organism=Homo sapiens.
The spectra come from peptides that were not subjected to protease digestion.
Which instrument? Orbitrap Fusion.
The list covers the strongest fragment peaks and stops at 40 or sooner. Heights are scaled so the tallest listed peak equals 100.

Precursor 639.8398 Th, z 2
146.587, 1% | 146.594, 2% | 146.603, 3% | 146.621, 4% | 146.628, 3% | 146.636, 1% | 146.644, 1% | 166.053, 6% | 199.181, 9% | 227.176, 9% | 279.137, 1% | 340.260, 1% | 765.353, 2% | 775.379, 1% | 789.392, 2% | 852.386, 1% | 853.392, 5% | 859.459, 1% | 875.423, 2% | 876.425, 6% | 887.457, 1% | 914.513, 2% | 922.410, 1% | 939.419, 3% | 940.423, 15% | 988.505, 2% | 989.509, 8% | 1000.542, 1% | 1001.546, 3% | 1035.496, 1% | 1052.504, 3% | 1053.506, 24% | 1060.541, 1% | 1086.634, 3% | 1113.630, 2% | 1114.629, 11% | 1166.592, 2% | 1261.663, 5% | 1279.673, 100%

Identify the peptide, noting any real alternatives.
ILLSSGRDASLM[Oxidation]
Chance of being right: 99%

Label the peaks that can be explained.
166.05 (y1+) | 279.14 (y2+) | 765.35 (y7+) | 852.39 (y8+) | 939.42 (y9+) | 1052.50 (y10+) | 227.18 (b2+) | 340.26 (b3+) | 1000.54 (b10+) | 1113.63 (b11+) | 875.42 (y9-CH4SO+) | 988.51 (y10-CH4SO+) | 199.18 (a2+)

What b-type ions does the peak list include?
b2, b3, b10 and b11.

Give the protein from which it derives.
T-complex protein 1 subunit beta (CCT2, P78371), residues 51 to 62.

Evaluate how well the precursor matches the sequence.
By calculation the m/z is 639.8397, which means an error of +0.1 ppm.